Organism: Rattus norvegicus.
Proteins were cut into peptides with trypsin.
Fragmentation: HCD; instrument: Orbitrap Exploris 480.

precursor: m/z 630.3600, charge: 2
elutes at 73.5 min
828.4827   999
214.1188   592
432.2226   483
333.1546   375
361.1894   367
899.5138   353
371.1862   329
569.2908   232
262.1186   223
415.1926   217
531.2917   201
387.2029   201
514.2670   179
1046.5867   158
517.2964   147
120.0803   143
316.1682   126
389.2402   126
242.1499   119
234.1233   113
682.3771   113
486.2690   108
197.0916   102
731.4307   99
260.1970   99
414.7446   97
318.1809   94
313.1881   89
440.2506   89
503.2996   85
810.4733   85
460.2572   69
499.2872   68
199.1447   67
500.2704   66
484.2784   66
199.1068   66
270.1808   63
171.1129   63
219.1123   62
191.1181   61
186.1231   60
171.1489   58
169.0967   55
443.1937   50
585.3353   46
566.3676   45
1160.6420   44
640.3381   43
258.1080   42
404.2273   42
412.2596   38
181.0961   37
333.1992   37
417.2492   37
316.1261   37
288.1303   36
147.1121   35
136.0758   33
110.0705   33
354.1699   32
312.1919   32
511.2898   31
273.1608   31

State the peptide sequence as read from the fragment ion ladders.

The precursor ion (m/z 630.3600, charge 2+) has a neutral mass of 1258.705 Da.

y series read C-terminus first; origin at water plus a proton (19.018):
y1 147.1121: +128.0943 = K
y2 260.1970: +113.0849 = L/I
y3 389.2402: +129.0432 = E
y4 517.2964: +128.0562 = Q
y6 731.4307: +214.1343 = a mass that would fit L/I + T
y7 828.4827: +97.0520 = P
y8 899.5138: +71.0311 = A
y9 1046.5867: +147.0729 = F
y10 1160.6420: +114.0553 = N
Interval from the last y ion to the full peptide (MH+): 99.07 = V

b ions in order from the N-terminus, measured from a proton (1.007):
b2 214.1188: +213.1115 = a mass that would fit G + R, or N + V
b3 361.1894: +147.0706 = F
b4 432.2226: +71.0332 = A

Putting the steps together: VNFAP[214.1343]QELK. This is not a full sequence. Each L may be isoleucine.

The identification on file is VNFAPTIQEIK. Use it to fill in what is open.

214.1343 Da is TI, whose residues add up to 214.132.
The whole peptide comes to 1258.692 Da, against 1258.705 measured.

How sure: high
Assigned peaks:
F immonium 120.0803
y(1) 147.1121
AP internal 169.0967
PT-CO internal 171.1129
PT-H2O internal 181.0961
a(2) 186.1231
FA-CO internal 191.1181
b(2)-NH3 197.0916
PT internal 199.1068
b(2) 214.1188
FA internal 219.1123
NF-CO internal 234.1233
IQ internal 242.1499
QE internal 258.1080
y(2) 260.1970
NF internal 262.1186
PTI internal 312.1919
FAP internal 316.1682
NFA internal 333.1546
b(3) 361.1894
y(3) 389.2402
a(4) 404.2273
y(7)²⁺ 414.7446
b(4)-NH3 415.1926
b(4) 432.2226
PTIQ internal 440.2506
IQEI internal 484.2784
y(4)-H2O 499.2872
y(4)-NH3 500.2704
y(4) 517.2964
PTIQE internal 569.2908
PTIQEI internal 682.3771
y(6) 731.4307
y(7)-H2O 810.4733
y(7) 828.4827
y(8) 899.5138
y(9) 1046.5867
y(10) 1160.6420